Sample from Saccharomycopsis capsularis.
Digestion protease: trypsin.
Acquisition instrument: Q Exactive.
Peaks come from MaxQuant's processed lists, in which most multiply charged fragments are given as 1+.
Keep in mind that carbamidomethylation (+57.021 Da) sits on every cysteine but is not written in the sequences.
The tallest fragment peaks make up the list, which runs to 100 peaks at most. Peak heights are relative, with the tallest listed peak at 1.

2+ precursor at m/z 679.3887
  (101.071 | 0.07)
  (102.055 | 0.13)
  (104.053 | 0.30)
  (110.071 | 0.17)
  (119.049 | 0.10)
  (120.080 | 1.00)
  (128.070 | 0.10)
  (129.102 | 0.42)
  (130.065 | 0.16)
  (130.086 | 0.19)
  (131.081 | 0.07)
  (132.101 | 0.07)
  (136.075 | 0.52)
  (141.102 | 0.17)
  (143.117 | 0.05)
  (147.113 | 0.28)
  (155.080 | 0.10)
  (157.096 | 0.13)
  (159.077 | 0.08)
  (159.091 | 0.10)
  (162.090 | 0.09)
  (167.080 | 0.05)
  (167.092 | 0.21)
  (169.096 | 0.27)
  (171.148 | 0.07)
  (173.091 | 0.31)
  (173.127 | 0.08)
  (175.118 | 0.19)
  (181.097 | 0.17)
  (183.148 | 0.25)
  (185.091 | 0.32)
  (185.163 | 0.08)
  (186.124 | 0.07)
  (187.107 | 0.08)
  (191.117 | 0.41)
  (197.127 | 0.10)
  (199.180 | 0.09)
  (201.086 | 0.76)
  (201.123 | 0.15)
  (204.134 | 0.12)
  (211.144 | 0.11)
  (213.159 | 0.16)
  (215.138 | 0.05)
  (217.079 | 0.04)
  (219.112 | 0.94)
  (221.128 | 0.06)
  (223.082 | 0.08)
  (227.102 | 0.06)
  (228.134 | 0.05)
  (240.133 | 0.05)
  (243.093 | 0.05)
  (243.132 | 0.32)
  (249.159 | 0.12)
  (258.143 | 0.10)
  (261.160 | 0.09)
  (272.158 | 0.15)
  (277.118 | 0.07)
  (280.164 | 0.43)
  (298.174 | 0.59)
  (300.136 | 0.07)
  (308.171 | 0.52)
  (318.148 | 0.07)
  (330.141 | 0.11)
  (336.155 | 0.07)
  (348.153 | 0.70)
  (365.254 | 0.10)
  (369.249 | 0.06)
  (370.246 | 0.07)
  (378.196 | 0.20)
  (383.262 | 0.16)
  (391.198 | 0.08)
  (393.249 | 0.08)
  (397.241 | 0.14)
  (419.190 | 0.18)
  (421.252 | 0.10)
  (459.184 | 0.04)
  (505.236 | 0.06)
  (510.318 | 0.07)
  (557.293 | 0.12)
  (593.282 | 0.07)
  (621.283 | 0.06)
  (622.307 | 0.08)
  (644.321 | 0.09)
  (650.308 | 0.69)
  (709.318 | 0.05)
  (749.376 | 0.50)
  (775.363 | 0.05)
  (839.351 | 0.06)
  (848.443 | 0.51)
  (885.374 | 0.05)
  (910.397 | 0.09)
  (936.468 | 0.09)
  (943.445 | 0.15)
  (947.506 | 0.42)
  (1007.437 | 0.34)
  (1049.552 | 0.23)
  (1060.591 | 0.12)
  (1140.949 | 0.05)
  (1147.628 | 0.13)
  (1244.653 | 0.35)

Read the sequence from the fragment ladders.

Precursor neutral mass is 1356.763 Da (m/z 679.3887, charge state 2+).

y ions read from the C-terminal end; the starting point is water plus a proton (19.018):
y1 147.113: +128.095 = K
y2 204.134: +57.021 = G
y4 378.196: +174.062 = a mass that would fit S + S
y6 593.282: +215.086 = a mass that would fit N + T, or Q + S
y7 650.308: +57.026 = G
y8 749.376: +99.068 = V
y9 848.443: +99.067 = V
y10 947.506: +99.063 = V
y11 1060.591: +113.085 = L/I
y12 1147.628: +87.037 = S
From: last y ion; to: whole peptide (MH+); difference: 210.14 = a mass that would fit L/I + P

b series, read from the N-terminus, starting from a proton (1.007):
b2 211.144: +210.137 = a mass that would fit L/I + P
b3 298.174: +87.030 = S

Putting the steps together: <gap 210.137>SLVVVG<gap 215.086><gap 174.062>GK. This is not a full sequence. Mass does not tell L from I, so L stands for either.

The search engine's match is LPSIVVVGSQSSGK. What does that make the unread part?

- LP: calculated 210.137, observed 210.137
- SQ: calculated 215.091, observed 215.086
- SS: calculated 174.064, observed 174.062
The whole peptide comes to 1356.761 Da, against 1356.763 measured.

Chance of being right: 99%
Matched peaks: {"101.071": "imm Q", "129.102": "y1-H2O", "130.086": "y1-NH3", "147.113": "y1", "183.148": "a2", "186.124": "y2-H2O", "187.107": "y2-NH3", "204.134": "y2", "211.144": "b2", "280.164": "b3-H2O", "298.174": "b3", "378.196": "y4", "393.249": "b4-H2O", "397.241": "PSIV internal", "593.282": "y6", "650.308": "y7", "749.376": "y8", "848.443": "y9", "947.506": "y10", "1060.591": "y11", "1147.628": "y12"}